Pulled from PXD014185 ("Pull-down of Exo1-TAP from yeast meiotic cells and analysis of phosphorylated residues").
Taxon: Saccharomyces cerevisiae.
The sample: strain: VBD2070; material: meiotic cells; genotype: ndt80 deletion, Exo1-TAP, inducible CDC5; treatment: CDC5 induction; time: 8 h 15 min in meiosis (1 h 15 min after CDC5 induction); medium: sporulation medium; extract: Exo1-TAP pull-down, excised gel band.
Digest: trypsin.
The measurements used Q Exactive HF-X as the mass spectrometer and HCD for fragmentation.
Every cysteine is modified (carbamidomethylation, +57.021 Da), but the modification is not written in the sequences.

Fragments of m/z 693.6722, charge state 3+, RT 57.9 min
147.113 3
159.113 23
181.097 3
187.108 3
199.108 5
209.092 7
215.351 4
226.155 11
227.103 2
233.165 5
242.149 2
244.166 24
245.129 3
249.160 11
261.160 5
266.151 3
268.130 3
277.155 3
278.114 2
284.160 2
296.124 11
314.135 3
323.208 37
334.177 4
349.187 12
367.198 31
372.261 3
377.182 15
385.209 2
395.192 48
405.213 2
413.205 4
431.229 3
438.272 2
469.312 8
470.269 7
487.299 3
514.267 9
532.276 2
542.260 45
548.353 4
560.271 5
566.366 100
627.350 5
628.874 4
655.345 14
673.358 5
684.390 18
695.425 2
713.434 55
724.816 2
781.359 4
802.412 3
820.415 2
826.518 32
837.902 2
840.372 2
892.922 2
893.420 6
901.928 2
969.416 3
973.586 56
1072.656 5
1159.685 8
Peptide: YLQIINEHVESFSNEEK (very likely)
Formula: C92H139N23O32 | Calculated monoisotopic mass: 2077.9956 Da | Explained intensity: 6% | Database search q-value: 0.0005 | Source protein: Sporulation protein (SPO22, A6ZVK0)
Labelled peaks: 147.113: y1, 249.160: a2, 277.155: b2, 405.213: b3, 724.816: y12++, 781.359: y13++, 837.902: b14++, 840.372: y7, 892.922: y15-H2O++, 893.420: b15-H2O++, 901.928: y15++, 969.416: y8